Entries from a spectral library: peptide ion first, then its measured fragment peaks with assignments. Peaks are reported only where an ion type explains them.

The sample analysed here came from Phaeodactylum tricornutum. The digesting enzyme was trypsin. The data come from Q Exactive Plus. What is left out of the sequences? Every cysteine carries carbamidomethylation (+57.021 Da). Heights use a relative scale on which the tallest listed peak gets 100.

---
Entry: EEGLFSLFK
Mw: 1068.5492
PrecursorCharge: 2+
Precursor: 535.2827
peaks:
  84.0449: 14  # imm(E-H2O)
  84.0812: 13  # imm(K-NH3)
  86.0969: 100  # imm(L/I)
  102.0552: 16  # a1
  120.0807: 35  # imm(F)
  129.1022: 22  # y1-H2O
  130.0860: 11  # y1-NH3
  143.1176: 9  # internal GL-CO
  147.1125: 23  # y1
  171.1122: 3  # internal GL
  173.1276: 1  # internal SL-CO
  201.1229: 3  # internal SL
  231.0969: 9  # a2
  235.1067: 3  # internal FS
  241.0810: 9  # b2-H2O
  276.1690: 4  # y2-H2O
  294.1805: 14  # y2
  298.1029: 2  # b3-H2O
  330.1825: 4  # internal LFS-H2O
  348.1910: 3  # internal LFS
  405.2115: 1  # internal GLFS
  407.2642: 3  # y3
  411.1863: 3  # b4-H2O
  494.2958: 10  # y4
  641.3629: 14  # y5
  811.4702: 7  # y7
Confidence: secure, 99%